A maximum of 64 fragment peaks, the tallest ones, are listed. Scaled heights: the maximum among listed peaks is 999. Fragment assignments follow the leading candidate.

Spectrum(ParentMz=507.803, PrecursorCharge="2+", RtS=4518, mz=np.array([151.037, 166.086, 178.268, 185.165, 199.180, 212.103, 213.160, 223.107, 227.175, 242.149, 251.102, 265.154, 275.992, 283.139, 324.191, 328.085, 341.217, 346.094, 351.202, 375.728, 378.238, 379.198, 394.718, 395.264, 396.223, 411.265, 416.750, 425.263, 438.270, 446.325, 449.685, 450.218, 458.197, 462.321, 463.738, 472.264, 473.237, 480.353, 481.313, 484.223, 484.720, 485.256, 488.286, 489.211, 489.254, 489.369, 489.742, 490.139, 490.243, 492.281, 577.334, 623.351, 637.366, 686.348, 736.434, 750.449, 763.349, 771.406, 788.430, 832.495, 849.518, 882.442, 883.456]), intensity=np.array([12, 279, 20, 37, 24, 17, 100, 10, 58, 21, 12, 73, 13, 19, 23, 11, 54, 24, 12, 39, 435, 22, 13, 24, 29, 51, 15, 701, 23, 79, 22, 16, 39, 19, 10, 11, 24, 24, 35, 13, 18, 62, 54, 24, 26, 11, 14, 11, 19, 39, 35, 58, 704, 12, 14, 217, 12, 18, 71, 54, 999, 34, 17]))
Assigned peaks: y1 +F = 166.086, y2 +V = 265.154, y3 +L = 378.238, y5 +AQ = 577.334, y7 +PN = 788.430, b2 +IL = 227.175, b4 +PN = 438.270, b6 +AQ = 637.366, b7 +L = 750.449, b8 +V = 849.518, y4-H2O = 488.286, y7-NH3 = 771.406, b5-NH3 = 492.281, b8-NH3 = 832.495, a2 = 199.180, internal-LV-CO = 185.165, internal-PN = 212.103, internal-LV = 213.160, internal-QL = 242.149, internal-PNA = 283.139, internal-QLV = 341.217, internal-LPNA = 396.223, internal-PNAQLV = 623.351
Peptide: ILPNAQLVF
How sure: 0.99
Explained intensity: 69%; Observed mass: 1013.591 Da; Order not fixed by the main ion series: P3-N4, A5-Q6

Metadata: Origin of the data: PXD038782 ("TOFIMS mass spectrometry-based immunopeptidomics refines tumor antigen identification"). The sample material stems from Homo sapiens. The sample: extract: HLA ligand immunoaffinity purification; method: Orbitrap Fusion Lumos DDA. Digestion: none; peptides measured without protease treatment. Fragmented using CID.